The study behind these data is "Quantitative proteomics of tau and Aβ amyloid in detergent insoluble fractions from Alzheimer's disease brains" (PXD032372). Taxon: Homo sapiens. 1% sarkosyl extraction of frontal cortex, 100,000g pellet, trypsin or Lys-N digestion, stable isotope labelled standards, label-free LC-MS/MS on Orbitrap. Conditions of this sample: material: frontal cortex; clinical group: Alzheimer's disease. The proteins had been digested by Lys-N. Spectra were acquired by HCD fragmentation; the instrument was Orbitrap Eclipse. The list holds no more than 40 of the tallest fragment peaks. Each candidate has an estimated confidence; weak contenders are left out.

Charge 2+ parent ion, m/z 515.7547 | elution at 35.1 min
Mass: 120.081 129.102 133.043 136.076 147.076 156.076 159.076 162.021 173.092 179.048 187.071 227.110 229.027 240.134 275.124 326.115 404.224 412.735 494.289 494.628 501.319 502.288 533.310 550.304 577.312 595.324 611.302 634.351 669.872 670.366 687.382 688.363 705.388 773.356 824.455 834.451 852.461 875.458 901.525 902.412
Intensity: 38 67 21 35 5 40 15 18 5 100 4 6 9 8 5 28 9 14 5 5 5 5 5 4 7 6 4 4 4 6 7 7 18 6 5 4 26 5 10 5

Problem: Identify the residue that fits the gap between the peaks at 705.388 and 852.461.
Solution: Gap 147.073: phenylalanine (F), residue mass 147.068.

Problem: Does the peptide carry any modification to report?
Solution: Yes. Present: carbamidomethylation on C8.

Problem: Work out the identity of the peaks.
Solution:
| m/z | ion |
|---|---|
| 179.048 | y1 +C(cam) |
| 326.115 | y2 +F |
| 773.356 | y6 |
| 902.412 | y7 +E |
| 533.310 | b4 |
| 634.351 | b5 +T |
| 705.388 | b6 +A |
| 852.461 | b7 +F |
| 240.134 | b2-H2O |
| 687.382 | b6-H2O |
| 688.363 | b6-NH3 |
| 834.451 | b7-H2O |
| 173.092 | internal TA |
| 120.081 | imm F |
| 133.043 | imm C(cam) |

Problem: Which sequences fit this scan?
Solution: KEKFTAFC(cam)
ID confidence: 99%

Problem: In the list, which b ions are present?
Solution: b4, b5, b6 and b7.